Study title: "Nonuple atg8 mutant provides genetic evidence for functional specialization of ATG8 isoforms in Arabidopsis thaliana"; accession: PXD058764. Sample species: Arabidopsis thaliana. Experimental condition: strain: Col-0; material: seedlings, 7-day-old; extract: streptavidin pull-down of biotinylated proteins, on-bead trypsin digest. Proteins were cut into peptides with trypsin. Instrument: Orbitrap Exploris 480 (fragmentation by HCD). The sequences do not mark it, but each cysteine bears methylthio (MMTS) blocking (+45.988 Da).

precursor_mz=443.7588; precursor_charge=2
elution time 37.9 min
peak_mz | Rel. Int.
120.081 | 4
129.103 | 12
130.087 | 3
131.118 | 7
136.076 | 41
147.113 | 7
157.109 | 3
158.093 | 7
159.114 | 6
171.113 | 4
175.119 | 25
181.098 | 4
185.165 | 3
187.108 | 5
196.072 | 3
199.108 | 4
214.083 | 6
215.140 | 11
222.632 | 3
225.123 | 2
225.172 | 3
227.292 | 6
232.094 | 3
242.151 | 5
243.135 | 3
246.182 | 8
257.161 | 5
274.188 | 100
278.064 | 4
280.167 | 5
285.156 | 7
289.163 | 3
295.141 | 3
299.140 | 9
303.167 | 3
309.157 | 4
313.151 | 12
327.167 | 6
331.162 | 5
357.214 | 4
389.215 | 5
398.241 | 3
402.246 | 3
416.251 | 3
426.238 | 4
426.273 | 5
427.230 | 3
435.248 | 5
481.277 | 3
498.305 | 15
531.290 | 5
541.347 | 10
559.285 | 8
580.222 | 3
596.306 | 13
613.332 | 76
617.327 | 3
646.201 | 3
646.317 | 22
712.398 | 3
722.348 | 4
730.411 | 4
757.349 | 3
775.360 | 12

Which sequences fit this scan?
RLIDDVR - 99%

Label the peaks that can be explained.
175.12 (y1), 274.19 (y2), 389.22 (y3), 617.33 (y5), 730.41 (y6), 498.31 (b4), 613.33 (b5), 712.40 (b6), 157.11 (y1-18), 158.09 (y1-17), 257.16 (y2-17), 481.28 (b4-17), 596.31 (b5-17), 435.25 (precursor-17^2)

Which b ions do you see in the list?
b4, b5 and b6.

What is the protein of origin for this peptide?
6-phosphogluconate dehydrogenase, decarboxylating 3, chloroplastic (PGD3, Q9FFR3), residues 329 to 335; number of other genes with the same peptide: 2.

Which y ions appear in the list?
y1, y2, y3, y5 and y6.

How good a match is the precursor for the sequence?
-0.2 ppm, based on a calculated m/z of 443.7589.